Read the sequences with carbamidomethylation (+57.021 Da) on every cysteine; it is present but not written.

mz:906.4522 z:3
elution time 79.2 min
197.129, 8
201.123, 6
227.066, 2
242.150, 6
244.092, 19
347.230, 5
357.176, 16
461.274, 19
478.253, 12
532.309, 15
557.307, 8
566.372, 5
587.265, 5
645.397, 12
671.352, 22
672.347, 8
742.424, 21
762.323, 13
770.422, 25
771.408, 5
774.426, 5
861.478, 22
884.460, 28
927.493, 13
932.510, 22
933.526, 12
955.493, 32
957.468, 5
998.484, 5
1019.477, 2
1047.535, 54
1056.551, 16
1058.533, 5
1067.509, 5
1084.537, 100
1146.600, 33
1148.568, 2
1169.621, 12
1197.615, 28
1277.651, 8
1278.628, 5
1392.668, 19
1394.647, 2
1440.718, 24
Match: LRGTENVNAELQDMVDASELANSIK
Estimated probability: 99%
PTMs: none | Chemical formula: C112H189N33O43S | Precursor error: +0.4 ppm | Backbone bonds with an ion: 18 of 24 | Precursor neutral mass: 2716.335 Da | Residues whose order the peaks leave open: L1-E5, S23-K25
Interpreted peaks:
- y3, 347.230
- y4, 461.274
- y5, 532.309
- y6, 645.397
- y7, 774.426
- y8, 861.478
- y9, 932.510
- y10, 1047.535
- y11, 1146.600
- y12, 1277.651
- y13, 1392.668
- b5, 557.307
- b6, 671.352
- b7, 770.422
- b8, 884.460
- b9, 955.493
- b9^2, 478.253
- b10, 1084.537
- b11, 1197.615
- b13, 1440.718
- b10-NH3, 1067.509
- a7, 742.424
- a10, 1056.551
- int. SI, 201.123
- int. LQ, 242.150
- int. EN, 244.092
- int. LQD, 357.176

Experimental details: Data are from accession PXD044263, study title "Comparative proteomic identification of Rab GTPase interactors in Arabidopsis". The sample was prepared from Arabidopsis thaliana. Digestion protease: trypsin. Spectrometer: Q Exactive.